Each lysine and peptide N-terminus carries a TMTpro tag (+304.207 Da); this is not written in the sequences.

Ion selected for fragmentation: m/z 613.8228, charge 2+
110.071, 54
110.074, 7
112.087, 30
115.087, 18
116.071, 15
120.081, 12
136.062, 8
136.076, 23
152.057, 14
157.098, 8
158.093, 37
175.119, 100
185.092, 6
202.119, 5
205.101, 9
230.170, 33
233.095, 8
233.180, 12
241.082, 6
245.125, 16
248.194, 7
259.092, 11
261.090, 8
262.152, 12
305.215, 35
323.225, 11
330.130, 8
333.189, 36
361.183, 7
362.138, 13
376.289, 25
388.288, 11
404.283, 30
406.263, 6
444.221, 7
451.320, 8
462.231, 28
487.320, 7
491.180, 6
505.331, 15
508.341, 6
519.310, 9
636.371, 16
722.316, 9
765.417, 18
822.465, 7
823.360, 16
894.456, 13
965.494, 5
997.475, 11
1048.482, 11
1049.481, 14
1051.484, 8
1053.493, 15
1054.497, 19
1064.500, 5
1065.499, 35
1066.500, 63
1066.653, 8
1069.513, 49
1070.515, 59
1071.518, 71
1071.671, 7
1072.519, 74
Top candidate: VTMEEASR
How sure: 99%
Chemical formula: C44[13C]7H88N12[15N]2O18S | Error: +1.1 ppm | Explained intensity: 38% | Bonds covered: 7 of 7 | Source protein: Choline-phosphate cytidylyltransferase A (PCYT1A, P49585) | Position in protein: 62-69 | Protein's organism: Homo sapiens | Precursor neutral mass: 1225.631 Da | Order not shown by the fragments: none
Interpreted peaks: 175.119 = y1, 158.093 = y1-NH3, 333.189 = y3, 305.215 = intact tag, 404.283 = b1, 112.087 = R-NH3 immonium, 462.231 = y4, 376.289 = a1, 765.417 = b4, 245.125 = y2-NH3, 636.371 = b3, 823.360 = y7, 505.331 = b2, 362.138 = internal-TME, 894.456 = b5, 262.152 = y2, 722.316 = y6, 330.130 = internal-EEA, 444.221 = y4-H2O, 487.320 = b2-H2O, 491.180 = internal-TMEE, 965.494 = b6

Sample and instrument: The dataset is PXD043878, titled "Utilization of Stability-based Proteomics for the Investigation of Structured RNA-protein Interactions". This sample is of Homo sapiens origin. Sample details: strain: LNCaP; material: nuclear lysate. Proteins were proteolysed with trypsin. Instrument used: Orbitrap Exploris 480. Fragmentation used: HCD.